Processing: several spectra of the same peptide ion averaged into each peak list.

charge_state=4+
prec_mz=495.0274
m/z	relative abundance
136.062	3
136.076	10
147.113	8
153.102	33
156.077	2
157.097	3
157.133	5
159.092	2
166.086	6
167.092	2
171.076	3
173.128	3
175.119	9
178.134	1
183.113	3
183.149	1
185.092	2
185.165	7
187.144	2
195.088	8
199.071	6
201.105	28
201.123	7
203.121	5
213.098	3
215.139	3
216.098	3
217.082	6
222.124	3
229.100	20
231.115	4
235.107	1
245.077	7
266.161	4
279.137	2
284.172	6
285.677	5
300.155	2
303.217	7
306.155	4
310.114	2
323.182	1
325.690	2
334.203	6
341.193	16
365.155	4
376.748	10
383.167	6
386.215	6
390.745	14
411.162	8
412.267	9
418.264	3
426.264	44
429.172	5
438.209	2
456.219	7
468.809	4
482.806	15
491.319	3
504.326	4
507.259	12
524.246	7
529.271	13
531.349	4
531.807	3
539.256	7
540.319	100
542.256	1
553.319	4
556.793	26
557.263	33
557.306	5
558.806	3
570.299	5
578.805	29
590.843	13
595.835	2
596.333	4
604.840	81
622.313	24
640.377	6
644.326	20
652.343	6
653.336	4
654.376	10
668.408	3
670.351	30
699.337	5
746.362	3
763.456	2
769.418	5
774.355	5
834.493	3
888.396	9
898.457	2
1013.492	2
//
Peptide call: RRGSLPIALDEVITDGHK
Assignment confidence: 99%
Modified residues: none
Monoisotopic mass: 1976.0803 Da
Bond coverage: 13 of 17
Stretches of unproven order: R1-L5
What each peak is: [(147.11, "y1+"), (167.09, "GH-CO internal"), (173.13, "SL-CO internal"), (183.11, "SL-H2O internal"), (187.14, "IT-CO internal"), (195.09, "GH internal"), (199.07, "TD-H2O internal"), (201.12, "SL internal"), (215.14, "IT internal"), (217.08, "TD internal"), (245.08, "DE internal"), (266.16, "y2-H2O+"), (279.14, "y5++"), (284.17, "y2+"), (285.68, "b5++"), (300.16, "ALD internal"), (310.11, "DGH internal"), (323.18, "y3-H2O+"), (325.69, "b6-NH3++"), (334.20, "b6++"), (341.19, "y3+"), (390.75, "b7++"), (411.16, "TDGH internal"), (426.26, "b8++"), (438.21, "y4-H2O+"), (456.22, "y4+"), (482.81, "b9++"), (531.81, "b10-NH3++"), (539.26, "y5-H2O+"), (540.32, "b10++"), (553.32, "b5-NH3+"), (557.26, "y5+"), (595.84, "b11-H2O++"), (596.33, "b11-H2O++ 13C"), (604.84, "b11++"), (652.34, "y6-H2O+"), (653.34, "y6-H2O+ 13C"), (654.38, "b12++"), (670.35, "y6+"), (763.46, "b7-NH3+"), (769.42, "y7+"), (834.49, "b8-NH3+"), (898.46, "y8+"), (1013.49, "y9+")]

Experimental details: The sample was prepared from Escherichia coli. The method of fragmentation was HCD.